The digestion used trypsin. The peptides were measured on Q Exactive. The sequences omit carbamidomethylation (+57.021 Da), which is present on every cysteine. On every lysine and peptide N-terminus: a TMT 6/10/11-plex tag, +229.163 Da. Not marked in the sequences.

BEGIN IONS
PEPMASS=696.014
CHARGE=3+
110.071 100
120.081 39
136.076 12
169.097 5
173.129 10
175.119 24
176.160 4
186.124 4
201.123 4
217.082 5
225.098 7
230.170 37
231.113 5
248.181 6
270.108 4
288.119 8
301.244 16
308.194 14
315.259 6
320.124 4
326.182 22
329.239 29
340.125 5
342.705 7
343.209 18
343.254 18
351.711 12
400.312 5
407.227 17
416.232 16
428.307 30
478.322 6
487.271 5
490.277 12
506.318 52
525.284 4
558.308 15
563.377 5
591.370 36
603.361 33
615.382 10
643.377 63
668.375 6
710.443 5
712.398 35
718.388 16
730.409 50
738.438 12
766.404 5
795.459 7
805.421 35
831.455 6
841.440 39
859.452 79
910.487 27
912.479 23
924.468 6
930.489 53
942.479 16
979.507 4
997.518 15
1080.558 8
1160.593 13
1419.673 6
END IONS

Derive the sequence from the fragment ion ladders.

Precursor m/z = 696.014, charge = 3+, neutral mass = 2085.020 Da.

From a start of water plus a proton (19.018), the y ions read from the C-terminal end:
y1 175.119: +156.101 = R
y3 343.209: +168.090 = a gap, perhaps A + P
y4 490.277: +147.068 = F
y5 603.361: +113.084 = L/I
y6 718.388: +115.027 = D
y7 805.421: +87.033 = S
y8 942.479: +137.058 = H
Whole peptide (MH+) minus the last y ion: 1143.55 = unidentified residues

Here is the b series, read from the N-terminus and starting from a proton (1.007):
b1 329.239: +328.232 = V with the terminal +229.16
b2 428.307: +99.068 = V
b3 591.370: +163.063 = Y
b4 738.438: +147.068 = F
b5 795.459: +57.021 = G
b6 910.487: +115.028 = D
b7 997.518: +87.031 = S

The complement of y 942.479 lies 147.04 from b 997.518: M(+15.99)

So far the sequence reads VVYFGDSM[+15.9949]HSDLF[gap 168.090]R, with masses in place of the unread parts. Read L as L or I.

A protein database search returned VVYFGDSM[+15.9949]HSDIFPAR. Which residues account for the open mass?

168.090 Da is PA, whose residues add up to 168.090.
Peptide mass: 2085.019 Da (calculated).

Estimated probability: 0.99
Labelled peaks:
mz,ion
175.119,y1 +R
343.209,y3 +PA
490.277,y4 +F
603.361,y5 +I
718.388,y6 +D
805.421,y7 +S
942.479,y8 +H
329.239,b1 +V
428.307,b2 +V
591.370,b3 +Y
738.438,b4 +F
795.459,b5 +G
910.487,b6 +D
997.518,b7 +S
326.182,y3-NH3
924.468,y8-H2O
979.507,b7-H2O
1080.558,b8-CH4SO
1419.673,b11-CH4SO
301.244,a1
400.312,a2
563.377,a3
710.443,a4
169.097,int. PA
225.098,int. HS
320.124,int. FGD
340.125,int. HSD
110.071,imm(H)
120.081,imm(F)
136.076,imm(Y)
230.170,cleaved tag